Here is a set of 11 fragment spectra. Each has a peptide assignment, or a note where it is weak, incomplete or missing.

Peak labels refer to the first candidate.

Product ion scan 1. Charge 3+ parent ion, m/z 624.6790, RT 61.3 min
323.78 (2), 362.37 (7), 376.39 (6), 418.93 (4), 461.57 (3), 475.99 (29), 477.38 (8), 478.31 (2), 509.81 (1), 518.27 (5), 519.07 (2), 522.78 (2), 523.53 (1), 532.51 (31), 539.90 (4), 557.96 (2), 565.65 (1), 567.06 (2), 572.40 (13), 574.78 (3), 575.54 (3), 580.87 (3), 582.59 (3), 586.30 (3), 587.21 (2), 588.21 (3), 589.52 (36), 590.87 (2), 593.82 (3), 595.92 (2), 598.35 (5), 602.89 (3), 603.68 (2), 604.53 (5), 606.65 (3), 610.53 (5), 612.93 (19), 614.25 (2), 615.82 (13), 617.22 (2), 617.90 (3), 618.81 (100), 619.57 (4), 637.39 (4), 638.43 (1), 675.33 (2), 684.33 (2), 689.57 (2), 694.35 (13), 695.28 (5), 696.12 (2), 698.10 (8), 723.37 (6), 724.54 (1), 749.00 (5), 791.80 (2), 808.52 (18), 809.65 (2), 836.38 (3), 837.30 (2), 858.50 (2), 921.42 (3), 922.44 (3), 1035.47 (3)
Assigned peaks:
y1 +K(+229.16): 376.39
y2 +T: 477.38
y3 +C(+57.02): 637.39
y4 +G: 694.35
y5 +N: 808.52
y6 +L: 921.42
y6(2+): 461.57
y7 +N: 1035.47
y7(2+): 518.27
y8(2+) +L: 574.78
b3 +(+229.16)-NIE: 586.30
b4 +H: 723.37
b5 +L: 836.38
b6(2+) +N: 475.99
b7(2+) +L: 532.51
b8(2+) +N: 589.52
b9(2+) +G: 617.90
b10(2+) +C(+57.02): 698.10
prec-H2O(3+): 618.81
y2+i: 478.31
y3+i: 638.43
y4+i: 695.28
b4+i: 724.54
y5+i: 809.65
b5+i: 837.30
ID: (+229.16)-NIEHLNLNGC(+57.02)TK(+229.16) via the M+1 peak - 0.99

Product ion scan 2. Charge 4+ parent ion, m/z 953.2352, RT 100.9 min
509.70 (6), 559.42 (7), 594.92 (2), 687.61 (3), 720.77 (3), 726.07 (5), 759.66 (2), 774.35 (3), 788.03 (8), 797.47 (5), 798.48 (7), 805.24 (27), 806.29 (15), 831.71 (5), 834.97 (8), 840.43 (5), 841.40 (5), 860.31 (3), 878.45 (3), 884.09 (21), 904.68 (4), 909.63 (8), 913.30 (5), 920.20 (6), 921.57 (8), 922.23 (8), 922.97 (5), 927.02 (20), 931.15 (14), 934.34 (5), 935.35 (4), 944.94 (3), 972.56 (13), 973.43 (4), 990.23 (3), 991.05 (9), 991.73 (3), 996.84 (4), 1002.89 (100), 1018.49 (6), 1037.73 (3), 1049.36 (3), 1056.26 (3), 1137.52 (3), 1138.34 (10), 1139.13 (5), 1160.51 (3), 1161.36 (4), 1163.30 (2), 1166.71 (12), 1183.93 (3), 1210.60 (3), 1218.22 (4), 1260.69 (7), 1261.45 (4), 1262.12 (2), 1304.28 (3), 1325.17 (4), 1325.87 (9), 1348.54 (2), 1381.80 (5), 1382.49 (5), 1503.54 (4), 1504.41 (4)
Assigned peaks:
y8: 805.24
y9 +E: 934.34
y11 +LN: 1161.36
b23(2+): 1260.69
b24(2+) +E: 1325.17
b25(2+) +L: 1381.80
y8+i: 806.29
y9+i: 935.35
ID: (+229.16)-SGSAADTQAVADAVTYQLGFHSIELNEPPLVHTAA - 0.90

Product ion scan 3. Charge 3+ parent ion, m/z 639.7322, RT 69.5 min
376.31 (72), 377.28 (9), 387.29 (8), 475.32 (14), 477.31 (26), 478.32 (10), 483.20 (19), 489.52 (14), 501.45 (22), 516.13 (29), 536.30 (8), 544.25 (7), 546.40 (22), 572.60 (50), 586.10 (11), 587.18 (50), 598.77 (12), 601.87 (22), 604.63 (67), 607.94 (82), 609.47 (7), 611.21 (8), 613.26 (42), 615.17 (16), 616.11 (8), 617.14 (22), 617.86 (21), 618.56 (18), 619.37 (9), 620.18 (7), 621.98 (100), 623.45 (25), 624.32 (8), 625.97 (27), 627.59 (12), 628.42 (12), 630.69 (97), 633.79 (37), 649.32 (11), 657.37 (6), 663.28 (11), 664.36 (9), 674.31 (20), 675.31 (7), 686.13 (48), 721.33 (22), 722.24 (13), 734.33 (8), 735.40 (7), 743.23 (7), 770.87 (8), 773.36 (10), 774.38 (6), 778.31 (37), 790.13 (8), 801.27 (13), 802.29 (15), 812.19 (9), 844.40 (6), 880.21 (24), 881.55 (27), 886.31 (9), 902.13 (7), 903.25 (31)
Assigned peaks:
y1 +K(+229.16): 376.31
y2 +V: 475.32
y3 +A: 546.40
y4 +Q: 674.31
y10(3+): 544.25
b5(2+): 516.13
b7(2+) +LV: 621.98
b8(2+) +Q: 686.13
b10(2+) +AV: 770.87
y4-NH3: 657.37
y8(2+) or b6(2+): 572.60
b3 or y5: 773.36
prec-H2O(3+): 633.79
y1+i: 377.28
y4+i: 675.31
ID: (+229.16)-GK(+229.16)EQELVQAVK(+229.16) via the M+1 peak - 0.99

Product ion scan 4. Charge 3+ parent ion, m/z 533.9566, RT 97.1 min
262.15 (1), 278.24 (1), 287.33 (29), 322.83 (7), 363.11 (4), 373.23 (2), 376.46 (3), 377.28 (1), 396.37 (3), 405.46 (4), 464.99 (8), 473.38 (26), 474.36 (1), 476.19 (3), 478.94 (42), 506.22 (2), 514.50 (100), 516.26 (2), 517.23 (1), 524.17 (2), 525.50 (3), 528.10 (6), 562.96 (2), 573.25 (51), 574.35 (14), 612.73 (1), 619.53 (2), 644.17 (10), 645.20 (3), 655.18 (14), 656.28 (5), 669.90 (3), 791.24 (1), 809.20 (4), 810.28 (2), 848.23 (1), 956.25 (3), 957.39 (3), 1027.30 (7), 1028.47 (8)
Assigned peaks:
y3 +TSR: 363.11
y4 +L: 476.19
y5 +P: 573.25
y5(2+): 287.33
y6 +A: 644.17
y6(2+): 322.83
y7(2+) +F: 396.37
y9(2+) +PG: 473.38
b3 +(+229.16)-FFM: 655.18
b5 +PG: 809.20
b6 +F: 956.25
b6(2+): 478.94
b7 +A: 1027.30
b7(2+): 514.50
b10(2+) +PLT: 669.90
y9-NH3(2+): 464.99
prec-H2O(3+): 528.10
y5+i: 574.35
y6+i: 645.20
b3+i: 656.28
b5+i: 810.28
ID: (+229.16)-FFMPGFAPLTSR - 0.99

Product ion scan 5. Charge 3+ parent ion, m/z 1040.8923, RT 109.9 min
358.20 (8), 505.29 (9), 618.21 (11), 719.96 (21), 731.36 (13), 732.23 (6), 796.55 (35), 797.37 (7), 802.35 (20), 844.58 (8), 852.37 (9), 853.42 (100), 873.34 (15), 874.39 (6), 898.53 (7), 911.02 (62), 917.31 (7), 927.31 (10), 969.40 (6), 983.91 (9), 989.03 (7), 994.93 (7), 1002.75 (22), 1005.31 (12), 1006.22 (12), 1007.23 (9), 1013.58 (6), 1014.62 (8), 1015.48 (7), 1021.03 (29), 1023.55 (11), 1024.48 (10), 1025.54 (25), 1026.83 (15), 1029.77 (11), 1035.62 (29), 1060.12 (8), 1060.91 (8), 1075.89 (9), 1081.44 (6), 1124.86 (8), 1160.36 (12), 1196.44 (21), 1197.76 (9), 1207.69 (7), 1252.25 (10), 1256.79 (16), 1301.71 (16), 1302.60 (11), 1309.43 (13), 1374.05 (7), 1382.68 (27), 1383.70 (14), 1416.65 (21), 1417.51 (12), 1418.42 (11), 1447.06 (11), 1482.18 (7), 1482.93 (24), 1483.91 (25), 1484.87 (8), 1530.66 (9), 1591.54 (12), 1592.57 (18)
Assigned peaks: none
ID: no confident match

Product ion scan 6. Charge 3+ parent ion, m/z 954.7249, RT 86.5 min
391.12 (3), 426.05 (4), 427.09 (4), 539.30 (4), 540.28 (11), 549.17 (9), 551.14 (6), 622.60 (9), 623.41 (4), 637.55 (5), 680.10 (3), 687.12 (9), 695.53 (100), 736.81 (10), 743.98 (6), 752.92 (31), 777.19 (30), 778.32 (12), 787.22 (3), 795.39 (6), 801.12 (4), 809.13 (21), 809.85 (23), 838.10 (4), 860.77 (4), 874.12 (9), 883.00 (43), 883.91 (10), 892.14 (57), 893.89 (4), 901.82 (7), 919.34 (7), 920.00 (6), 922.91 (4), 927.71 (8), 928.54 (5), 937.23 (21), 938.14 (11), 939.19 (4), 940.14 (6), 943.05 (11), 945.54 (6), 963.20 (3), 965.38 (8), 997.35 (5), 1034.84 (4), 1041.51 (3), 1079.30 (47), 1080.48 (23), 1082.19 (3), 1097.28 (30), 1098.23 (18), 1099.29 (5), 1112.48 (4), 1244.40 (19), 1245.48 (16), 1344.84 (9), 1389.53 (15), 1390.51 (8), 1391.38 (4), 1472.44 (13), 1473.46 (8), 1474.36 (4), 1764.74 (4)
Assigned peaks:
y3 +DTR: 391.12
y4 +C(+57.02): 551.14
y5 +E: 680.10
y6 +P: 777.19
y7 +C(+57.02): 937.23
y8 +C(+57.02): 1097.28
y8(2+): 549.17
y9 +F: 1244.40
y9(2+): 622.60
y11 +DL: 1472.44
y11(2+): 736.81
y14(2+) +PNV: 892.14
b6: 965.38
b7 +N: 1079.30
b10 +PNV: 1389.53
b10(2+): 695.53
b11(2+) +D: 752.92
b12(2+) +L: 809.85
b13 +F: 1764.74
b13(2+): 883.00
b7(2+) or y8-H2O(2+): 540.28
y6+i: 778.32
y7+i: 938.14
b7+i: 1080.48
y8+i: 1098.23
y9+i: 1245.48
b10+i: 1390.51
y11+i: 1473.46
ID: (+229.16)-TAC(+57.02)DC(+57.02)QNPNVDLFC(+57.02)C(+57.02)PEC(+57.02)DTR via the M+1 peak - 0.98

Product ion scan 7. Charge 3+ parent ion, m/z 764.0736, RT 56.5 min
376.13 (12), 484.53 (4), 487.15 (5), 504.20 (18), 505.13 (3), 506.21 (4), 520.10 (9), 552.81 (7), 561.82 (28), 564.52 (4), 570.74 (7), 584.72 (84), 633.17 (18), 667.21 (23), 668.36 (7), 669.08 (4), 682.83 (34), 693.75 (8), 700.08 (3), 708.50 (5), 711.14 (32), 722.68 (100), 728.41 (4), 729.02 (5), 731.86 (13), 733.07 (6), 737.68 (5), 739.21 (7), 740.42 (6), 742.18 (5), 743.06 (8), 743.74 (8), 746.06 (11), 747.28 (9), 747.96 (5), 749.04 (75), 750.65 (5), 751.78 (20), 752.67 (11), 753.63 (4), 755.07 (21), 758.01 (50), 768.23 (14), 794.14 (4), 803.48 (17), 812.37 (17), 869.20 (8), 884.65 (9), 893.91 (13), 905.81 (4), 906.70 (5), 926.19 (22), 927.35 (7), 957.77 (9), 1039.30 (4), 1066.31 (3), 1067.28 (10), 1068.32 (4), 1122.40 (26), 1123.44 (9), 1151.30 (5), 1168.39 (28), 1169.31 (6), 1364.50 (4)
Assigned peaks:
y1 +K(+229.16): 376.13
y2 +Q: 504.20
y3 +Y: 667.21
y4 +T: 768.23
y5 +T: 869.20
y8 +PVG: 1122.40
y8(2+): 561.82
b7: 1039.30
b7(2+): 520.10
b8 +E: 1168.39
b8(2+): 584.72
b9(2+) +P: 633.17
b10 +V: 1364.50
b10(2+): 682.83
b11(2+) +G: 711.14
b13(2+) +TT: 812.37
b14(2+) +Y: 893.91
b15(2+) +Q: 957.77
y2-NH3: 487.15
b13-H2O(2+): 803.48
prec-H2O(3+): 758.01
y2+i: 505.13
y3+i: 668.36
y8+i: 1123.44
b8+i: 1169.31
ID: (+229.16)-LRED(-18.01)ENAEPVGTTYQK(+229.16) - 0.50; alternatively (+229.16)-LRE(-18.01)DENAEPVGTTYQK(+229.16) - 0.20; alternatively (+229.16)-LREDE(-18.01)NAEPVGTTYQK(+229.16) - 0.15; alternatively something else - 0.15

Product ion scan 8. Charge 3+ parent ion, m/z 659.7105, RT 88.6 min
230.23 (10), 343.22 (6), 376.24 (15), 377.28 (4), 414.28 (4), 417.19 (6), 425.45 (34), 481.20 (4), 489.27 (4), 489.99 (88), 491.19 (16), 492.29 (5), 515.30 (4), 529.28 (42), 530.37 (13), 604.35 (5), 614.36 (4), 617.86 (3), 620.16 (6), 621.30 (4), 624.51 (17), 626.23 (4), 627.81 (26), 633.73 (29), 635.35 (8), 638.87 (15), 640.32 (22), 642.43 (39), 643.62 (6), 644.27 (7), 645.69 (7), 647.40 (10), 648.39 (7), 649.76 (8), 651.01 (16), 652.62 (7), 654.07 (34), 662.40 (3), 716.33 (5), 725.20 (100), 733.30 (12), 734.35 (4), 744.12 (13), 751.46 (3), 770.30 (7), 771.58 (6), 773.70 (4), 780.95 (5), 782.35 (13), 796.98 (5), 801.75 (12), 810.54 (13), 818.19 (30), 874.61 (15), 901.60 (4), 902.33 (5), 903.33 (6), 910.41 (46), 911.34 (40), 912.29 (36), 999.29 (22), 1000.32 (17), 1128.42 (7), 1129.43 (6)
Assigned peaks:
y1 +K(+229.16): 376.24
y5(2+): 425.45
y6(2+) +E: 489.99
y8(2+) +ND: 604.35
y10(2+) +LQ: 725.20
y11(2+) +D: 782.35
y12(2+) +A: 818.19
b1 +(+229.16)-L: 343.22
b2 +A: 414.28
b3 +D: 529.28
b4 +L: 642.43
b5 +Q: 770.30
b7 +ND: 999.29
b8 +E: 1128.42
b10(2+) +VA: 649.76
b12(2+) +FR: 801.75
y2-NH3: 515.30
y3-NH3: 662.40
y4-NH3: 733.30
prec-H2O(3+): 654.07
y1+i: 377.28
b3+i: 530.37
b4+i: 643.62
y4-NH3+i: 734.35
b7+i: 1000.32
b8+i: 1129.43
ID: (+229.16)-LADLQNDEVAFRK(+229.16) - 0.99

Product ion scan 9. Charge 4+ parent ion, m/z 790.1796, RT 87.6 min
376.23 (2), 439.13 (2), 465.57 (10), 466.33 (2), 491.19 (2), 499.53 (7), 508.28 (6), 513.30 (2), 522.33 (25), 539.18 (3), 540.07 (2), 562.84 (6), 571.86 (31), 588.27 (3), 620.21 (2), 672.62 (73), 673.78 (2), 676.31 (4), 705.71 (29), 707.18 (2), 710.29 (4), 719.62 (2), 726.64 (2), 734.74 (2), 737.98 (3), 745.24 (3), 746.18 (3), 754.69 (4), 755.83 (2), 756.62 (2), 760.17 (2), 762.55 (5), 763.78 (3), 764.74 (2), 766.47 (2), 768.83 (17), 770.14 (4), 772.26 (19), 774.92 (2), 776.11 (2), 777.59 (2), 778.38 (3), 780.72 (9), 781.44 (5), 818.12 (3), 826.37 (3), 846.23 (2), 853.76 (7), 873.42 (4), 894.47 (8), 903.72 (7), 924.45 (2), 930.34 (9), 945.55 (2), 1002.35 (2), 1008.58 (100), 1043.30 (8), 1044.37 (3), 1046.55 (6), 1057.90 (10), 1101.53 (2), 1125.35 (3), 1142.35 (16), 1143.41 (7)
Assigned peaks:
y1 +K(+229.16): 376.23
y13(2+): 853.76
y16(2+) +PIV: 1008.58
y16(3+): 672.62
y17(2+) +V: 1057.90
y17(3+): 705.71
b5: 873.42
b6 +G: 930.34
b6(2+): 465.57
b7 +I: 1043.30
b7(2+): 522.33
b8 +V: 1142.35
b8(2+): 571.86
y14-H2O(2+): 894.47
y12-NH3(2+) or y12-H2O(2+): 780.72
b7+i: 1044.37
b8+i: 1143.41
ID: (+229.16)-IC(+57.02)QQNGIVPIVEPEILPDGDHDLK(+229.16) - 0.90

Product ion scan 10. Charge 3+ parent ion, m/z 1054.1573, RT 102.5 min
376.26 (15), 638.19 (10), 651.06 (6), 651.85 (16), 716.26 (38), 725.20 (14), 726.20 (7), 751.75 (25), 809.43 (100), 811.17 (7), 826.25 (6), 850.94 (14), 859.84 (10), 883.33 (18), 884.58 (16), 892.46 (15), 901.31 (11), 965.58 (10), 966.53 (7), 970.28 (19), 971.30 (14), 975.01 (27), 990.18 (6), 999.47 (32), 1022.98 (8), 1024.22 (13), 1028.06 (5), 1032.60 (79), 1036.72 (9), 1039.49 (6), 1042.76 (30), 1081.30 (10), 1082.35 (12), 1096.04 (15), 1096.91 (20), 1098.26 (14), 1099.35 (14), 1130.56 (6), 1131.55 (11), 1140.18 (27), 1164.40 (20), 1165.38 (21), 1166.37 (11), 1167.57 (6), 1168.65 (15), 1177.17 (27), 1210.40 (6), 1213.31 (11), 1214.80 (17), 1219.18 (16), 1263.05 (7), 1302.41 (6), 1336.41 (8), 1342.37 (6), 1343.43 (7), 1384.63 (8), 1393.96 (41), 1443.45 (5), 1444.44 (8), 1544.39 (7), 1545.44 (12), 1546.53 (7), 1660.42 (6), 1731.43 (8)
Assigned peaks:
y1 +K(+229.16): 376.26
y3 +FD: 638.19
y4 +S: 725.20
y5 +T: 826.25
y6 +G: 883.33
y7 +S: 970.28
y8 +Q: 1098.26
y9 +D: 1213.31
y10 +E: 1342.37
y11 +T: 1443.45
y12 +T: 1544.39
b7: 1164.40
b8(2+) +H: 651.06
b9(2+) +E: 716.26
b10(2+) +A: 751.75
b12(2+) +DT: 859.84
b16(2+): 1096.04
y8-NH3: 1081.30
b14-H2O(2+): 965.58
b15-H2O(2+): 1022.98
b17-H2O(2+): 1130.56
b13-NH3(2+) or b13-H2O(2+): 901.31
y4+i: 726.20
y7+i: 971.30
ID: (+229.16)-MWFDNQIHEADTTEDQSGTSFDK(+229.16) - 0.99

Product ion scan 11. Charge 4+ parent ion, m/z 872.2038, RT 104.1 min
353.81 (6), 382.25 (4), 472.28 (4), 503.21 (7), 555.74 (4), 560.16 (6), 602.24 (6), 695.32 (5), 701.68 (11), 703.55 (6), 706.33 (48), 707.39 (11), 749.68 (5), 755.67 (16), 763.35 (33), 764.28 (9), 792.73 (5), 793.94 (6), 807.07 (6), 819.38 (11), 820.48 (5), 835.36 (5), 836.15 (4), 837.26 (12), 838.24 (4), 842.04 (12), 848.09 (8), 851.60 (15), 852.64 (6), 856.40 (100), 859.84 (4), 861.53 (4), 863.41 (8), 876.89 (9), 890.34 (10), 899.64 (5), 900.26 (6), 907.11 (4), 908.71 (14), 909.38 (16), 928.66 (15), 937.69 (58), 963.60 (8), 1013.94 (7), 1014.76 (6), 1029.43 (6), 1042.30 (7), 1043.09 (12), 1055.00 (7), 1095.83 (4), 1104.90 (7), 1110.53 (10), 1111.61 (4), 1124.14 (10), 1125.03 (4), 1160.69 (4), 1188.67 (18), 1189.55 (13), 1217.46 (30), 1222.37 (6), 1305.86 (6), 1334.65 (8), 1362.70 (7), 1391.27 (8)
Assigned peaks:
y4: 472.28
y6 +PH: 706.33
y6(2+): 353.81
y7 +L: 819.38
y8 +A: 890.34
y10 +GY: 1110.53
y10(2+): 555.74
y15(2+): 856.40
y16(2+) +T: 907.11
y20(3+): 755.67
y23(3+) +SGD: 842.04
b4: 602.24
b10: 1222.37
b14(2+): 837.26
b16(2+) +TV: 937.69
b19(2+) +PIY: 1124.14
b20(2+) +E: 1188.67
b21(2+) +G: 1217.46
b16-H2O(2+): 928.66
y6+i: 707.39
y7+i: 820.48
y10+i: 1111.61
ID: (+229.16)-TTGIVM(+15.99)DSGDGVTH(+57.02)TVPIYEGYALPHAILR - 0.65; alternatively something else - 0.35

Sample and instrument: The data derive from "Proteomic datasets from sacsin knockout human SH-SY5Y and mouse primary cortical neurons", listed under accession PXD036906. Biological source: Mus musculus. The protease used was trypsin. Fragmentation | CID. Low-resolution MS/MS; allow 0.5 m/z on fragment masses.